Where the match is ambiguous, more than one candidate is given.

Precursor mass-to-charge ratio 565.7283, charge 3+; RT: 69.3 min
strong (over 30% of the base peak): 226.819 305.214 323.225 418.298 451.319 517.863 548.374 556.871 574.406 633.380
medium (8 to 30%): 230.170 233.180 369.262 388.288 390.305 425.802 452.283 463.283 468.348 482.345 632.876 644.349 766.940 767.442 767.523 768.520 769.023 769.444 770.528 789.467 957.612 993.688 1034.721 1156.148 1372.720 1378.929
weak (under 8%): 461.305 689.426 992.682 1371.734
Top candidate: [TMTpro]-K[TMTpro]LLAIPK[TMTpro]
Certainty: 99%
Elemental formula: C62[13C]21H146N12[15N]6O17 | Calculated mass: 1694.1640 Da | Explained intensity: 34% | Backbone bonds with an ion: 6 of 6 | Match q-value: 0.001 | Protein's organism: Bdellovibrio bacteriovorus | Precursor neutral mass: 1694.163 Da
Ions assigned:
305.214 whole tag
369.262 b(1)^2+
425.802 b(2)^2+
451.319 y(1)
482.345 b(3)^2+
517.863 b(4)^2+
548.374 y(2)
574.406 b(5)^2+
1034.721 b(4)

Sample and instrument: Source organism: Bdellovibrio bacteriovorus HD100. Enzymatic digestion was performed using trypsin. MS/MS acquired on Orbitrap Fusion Lumos.